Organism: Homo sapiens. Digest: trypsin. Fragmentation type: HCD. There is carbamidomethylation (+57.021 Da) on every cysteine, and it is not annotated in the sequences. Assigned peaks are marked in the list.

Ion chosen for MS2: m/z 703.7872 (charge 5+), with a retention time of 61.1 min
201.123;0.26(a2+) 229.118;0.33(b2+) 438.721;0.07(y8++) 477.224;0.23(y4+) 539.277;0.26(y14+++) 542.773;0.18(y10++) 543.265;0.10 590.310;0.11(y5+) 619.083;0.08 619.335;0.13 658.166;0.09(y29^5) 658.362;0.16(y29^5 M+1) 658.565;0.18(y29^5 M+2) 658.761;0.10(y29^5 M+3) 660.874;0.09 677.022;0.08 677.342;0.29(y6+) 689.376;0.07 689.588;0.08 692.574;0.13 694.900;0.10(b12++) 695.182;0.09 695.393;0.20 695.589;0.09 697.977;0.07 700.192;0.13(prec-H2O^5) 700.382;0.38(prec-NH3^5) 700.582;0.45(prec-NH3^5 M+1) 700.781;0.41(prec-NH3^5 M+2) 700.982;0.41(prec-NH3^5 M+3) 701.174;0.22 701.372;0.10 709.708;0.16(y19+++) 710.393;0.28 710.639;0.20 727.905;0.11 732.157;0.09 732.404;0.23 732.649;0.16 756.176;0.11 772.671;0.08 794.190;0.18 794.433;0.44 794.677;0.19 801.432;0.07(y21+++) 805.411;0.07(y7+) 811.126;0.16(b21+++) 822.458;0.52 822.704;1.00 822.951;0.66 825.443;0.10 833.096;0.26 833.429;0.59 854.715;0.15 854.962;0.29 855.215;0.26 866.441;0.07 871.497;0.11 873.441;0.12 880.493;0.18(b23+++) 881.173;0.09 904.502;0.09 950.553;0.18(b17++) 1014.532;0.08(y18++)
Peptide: VELSESRLKAFKVALLDVFREAHAQSIGMNR
Probability: 0.90
Modifications: none; Molecular formula: C155H256N46O45S; Taxon: Homo sapiens